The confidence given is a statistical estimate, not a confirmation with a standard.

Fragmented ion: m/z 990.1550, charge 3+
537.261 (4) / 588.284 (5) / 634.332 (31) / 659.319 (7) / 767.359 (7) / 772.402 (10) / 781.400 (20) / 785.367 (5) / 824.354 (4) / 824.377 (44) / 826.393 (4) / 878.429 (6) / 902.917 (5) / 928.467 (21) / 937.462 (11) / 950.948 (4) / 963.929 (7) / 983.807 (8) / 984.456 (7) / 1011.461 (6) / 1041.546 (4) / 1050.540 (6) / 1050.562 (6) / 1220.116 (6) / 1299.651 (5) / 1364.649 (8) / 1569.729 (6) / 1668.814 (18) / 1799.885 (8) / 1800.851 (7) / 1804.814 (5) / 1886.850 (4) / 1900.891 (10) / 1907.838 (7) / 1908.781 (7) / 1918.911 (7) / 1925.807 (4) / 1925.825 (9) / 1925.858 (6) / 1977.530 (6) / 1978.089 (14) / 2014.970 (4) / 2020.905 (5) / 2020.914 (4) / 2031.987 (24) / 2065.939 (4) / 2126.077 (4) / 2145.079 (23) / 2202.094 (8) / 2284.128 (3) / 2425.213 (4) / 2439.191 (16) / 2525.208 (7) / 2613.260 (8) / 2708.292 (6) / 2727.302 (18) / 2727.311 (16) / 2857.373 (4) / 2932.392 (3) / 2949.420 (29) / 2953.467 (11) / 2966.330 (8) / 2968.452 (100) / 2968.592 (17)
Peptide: LQNSSPDIDKVDQEVSYLLGTEEFNK
Estimated probability: 0.90
PTMs: none
Monoisotopic mass: 2967.4349 Da
Precursor mass error: +2.8 ppm
Explained intensity: 50%
Bonds covered: 12 of 25
Species: Chryseobacterium nematophagum
Observed mass: 2967.443 Da
Assigned peaks: 537.261 = y4, 767.359 = y6, 785.367 = b14²⁺, 824.377 = y7, 826.393 = b15-NH3²⁺, 878.429 = b16²⁺, 937.462 = y8, 950.948 = b17-H2O²⁺, 1050.540 = y9, 1220.116 = y21²⁺, 1569.729 = b14, 1668.814 = b15, 1900.891 = b17-H2O, 1918.911 = b17, 2014.970 = b18-NH3, 2031.987 = b18, 2145.079 = b19, 2202.094 = b20, 2439.191 = y21, 2613.260 = y23, 2708.292 = b24, 2727.302 = y24, 2968.452 = p

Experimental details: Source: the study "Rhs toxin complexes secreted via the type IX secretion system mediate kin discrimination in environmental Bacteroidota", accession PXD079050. The sample derives from Chryseobacterium nematophagum. Sample conditions: material: culture supernatant (secreted proteins); genotype: wild type; time: overnight culture; extract: TCA precipitation. Enzymatic digestion was performed using trypsin. MS used: timsTOF HT.